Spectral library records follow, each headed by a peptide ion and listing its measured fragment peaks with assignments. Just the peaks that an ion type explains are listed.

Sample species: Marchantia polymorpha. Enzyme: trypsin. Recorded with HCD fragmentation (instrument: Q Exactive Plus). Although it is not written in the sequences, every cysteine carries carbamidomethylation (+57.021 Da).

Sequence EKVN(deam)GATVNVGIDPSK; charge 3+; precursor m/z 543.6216
129.1019 20 y1-H2O
130.0861 4 y1-NH3
147.1123 12 y1
157.0963 3 y3-H2O++
173.1279 6 TV-CO internal
185.0918 6 PS internal
186.1232 20 VN-CO internal
201.1227 5 TV internal
214.1179 19 VN internal
216.1334 3 y2-H2O
234.1444 10 y2
240.1338 16 b2-H2O
258.1433 5 b2
313.1866 9 y3-H2O
331.1964 100 y3
339.2013 6 b3-H2O
342.1714 4 b7-H2O++
345.1383 3 N(deam)GAT internal
357.2130 8 b3
428.2093 5 y4-H2O
446.2224 21 y4
454.2285 3 b4-H2O
472.2411 3 b4
511.2498 4 b5-H2O
559.3079 12 y5
582.2853 7 b6-H2O
600.2981 6 b6
616.3283 92 y6
683.3326 27 b7-H2O
701.3445 18 b7
715.3967 20 y7
782.4016 6 b8-H2O
800.4126 9 b8
812.4146 9 y8-NH3
829.4383 29 y8
896.4434 6 b9-H2O
897.4254 4 b9-NH3
911.4778 3 y9-NH3
914.4548 21 b9
928.4997 3 y9
Confidence: high

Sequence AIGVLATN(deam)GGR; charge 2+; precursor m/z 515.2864
129.1023 36 GV-CO internal
157.0977 7 GV internal
157.1334 100 a2
171.1124 5 IG internal
175.1187 6 y1
185.1283 53 b2
242.1495 61 b3
270.1808 15 IGV internal
289.1614 63 y3
313.2228 34 a4
336.1768 7 y7-H2O++
341.2180 27 b4
386.1757 4 y4-H2O
387.1605 4 y4-NH3
404.1906 35 y4
505.2358 37 y5
558.2628 4 y6-H2O
576.2729 62 y6
671.3416 5 y7-H2O
689.3564 99 y7
788.4261 6 y8
845.4465 79 y9
Confidence: high